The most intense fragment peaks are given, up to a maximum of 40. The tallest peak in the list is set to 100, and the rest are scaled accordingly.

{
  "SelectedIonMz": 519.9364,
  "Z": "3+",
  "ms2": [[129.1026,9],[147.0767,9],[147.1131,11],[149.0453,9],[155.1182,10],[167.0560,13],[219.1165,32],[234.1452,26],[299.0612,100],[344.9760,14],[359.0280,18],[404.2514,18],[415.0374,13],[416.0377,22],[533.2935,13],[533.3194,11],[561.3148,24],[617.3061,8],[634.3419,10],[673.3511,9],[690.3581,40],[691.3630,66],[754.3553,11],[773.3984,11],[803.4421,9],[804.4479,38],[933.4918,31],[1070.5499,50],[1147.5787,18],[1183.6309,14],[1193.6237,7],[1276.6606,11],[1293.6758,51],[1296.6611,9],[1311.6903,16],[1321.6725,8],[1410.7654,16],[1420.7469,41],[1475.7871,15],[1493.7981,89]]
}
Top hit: M(+15.99)VQIHELGTEGISK, high
Chemical formula: C66H112N18O23S
Error: +0.3 ppm
Bonds covered: 12 of 13
Ion assignments:
y7: 691.3630
y12-H2O: 1293.6758
y10: 1070.5499
b6-CH4SO: 690.3581
y8: 804.4479
a2: 219.1165
y9: 933.4918
y2: 234.1452
b5-CH4SO: 561.3148
b11-CH4SO: 1147.5787
y4: 404.2514
y13: 1410.7654
y12: 1311.6903
y11: 1183.6309
y5: 533.2935
y1: 147.1131
b6: 754.3553
y6: 634.3419
y7-H2O: 673.3511
b7-CH4SO: 803.4421
y1-H2O: 129.1026

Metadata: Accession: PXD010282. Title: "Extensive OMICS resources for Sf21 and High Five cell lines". Species listed for the study: Spodoptera frugiperda and Trichoplusia ni. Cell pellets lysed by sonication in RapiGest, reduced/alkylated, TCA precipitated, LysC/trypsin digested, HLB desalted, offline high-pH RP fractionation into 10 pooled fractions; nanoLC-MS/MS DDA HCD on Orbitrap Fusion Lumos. Conditions of this sample: strain: High Five; material: cells; extract: tryptic peptides, high pH reversed-phase prefractionated; method: MaxQuant Andromeda peak list, HCD FTMS. The digestion used trypsin. Peaks come from MaxQuant's processed lists, in which most multiply charged fragments are given as 1+.